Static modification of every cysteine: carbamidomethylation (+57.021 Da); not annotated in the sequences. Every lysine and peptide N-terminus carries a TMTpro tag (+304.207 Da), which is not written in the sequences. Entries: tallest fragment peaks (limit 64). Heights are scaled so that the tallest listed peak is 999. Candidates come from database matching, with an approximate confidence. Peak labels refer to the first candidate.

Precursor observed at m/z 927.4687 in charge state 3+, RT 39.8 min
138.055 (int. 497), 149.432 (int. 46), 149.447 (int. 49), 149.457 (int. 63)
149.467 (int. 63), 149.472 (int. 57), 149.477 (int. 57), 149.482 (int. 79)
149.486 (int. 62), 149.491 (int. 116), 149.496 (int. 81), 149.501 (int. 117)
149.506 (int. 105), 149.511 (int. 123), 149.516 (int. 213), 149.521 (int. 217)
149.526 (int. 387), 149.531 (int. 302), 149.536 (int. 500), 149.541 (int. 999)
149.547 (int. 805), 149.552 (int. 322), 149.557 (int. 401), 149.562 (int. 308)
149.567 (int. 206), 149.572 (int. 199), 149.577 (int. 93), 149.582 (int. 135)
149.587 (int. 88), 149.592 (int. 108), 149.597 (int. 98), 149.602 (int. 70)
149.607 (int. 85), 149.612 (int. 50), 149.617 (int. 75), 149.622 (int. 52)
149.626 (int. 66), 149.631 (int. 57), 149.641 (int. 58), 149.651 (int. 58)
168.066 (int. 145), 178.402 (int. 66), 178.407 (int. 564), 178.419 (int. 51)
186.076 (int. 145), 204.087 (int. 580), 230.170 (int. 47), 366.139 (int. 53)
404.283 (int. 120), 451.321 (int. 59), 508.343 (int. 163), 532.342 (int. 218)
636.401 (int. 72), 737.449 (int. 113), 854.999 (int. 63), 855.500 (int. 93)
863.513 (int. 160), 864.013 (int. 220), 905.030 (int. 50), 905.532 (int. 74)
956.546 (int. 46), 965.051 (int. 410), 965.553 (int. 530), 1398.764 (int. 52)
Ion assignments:
138.055: ox HexNAc fragment
168.066: ox HexNAc-2H2O
186.076: ox HexNAc-H2O
204.087: ox HexNAc
366.139: ox HexHexNAc
404.283: b1
451.321: y1
508.343: y2
532.342: b2
636.401: y3
737.449: y4
863.513: Y0 2+
864.013: Y0 2+ iso1
965.051: Y1 2+
965.553: Y1 2+ iso1
Possible peptides:
1. VQPFN(+1054.37)VTQGK - 90%
Formula: C106[13C]14H196N18[15N]4O51; Monoisotopic mass: 2779.3771 Da; Intensity explained: 30%; Bonds covered: 6 of 9; Neutral mass: 2779.384 Da; Order not fixed by the main ion series: P3-V6

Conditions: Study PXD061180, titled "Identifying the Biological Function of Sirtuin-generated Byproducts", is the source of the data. Sample origin: Homo sapiens. Sample details: strain: HCT116; material: cell lysate; extract: soluble fraction after 48-58 °C heat gradient; multiplexed treatments: water control, O-acetyl-ADP-ribose, ADP-ribose, nicotinamide, NAD, AMP (1 mM each). The digest was prepared with trypsin. Instrument: Orbitrap Fusion Lumos, HCD.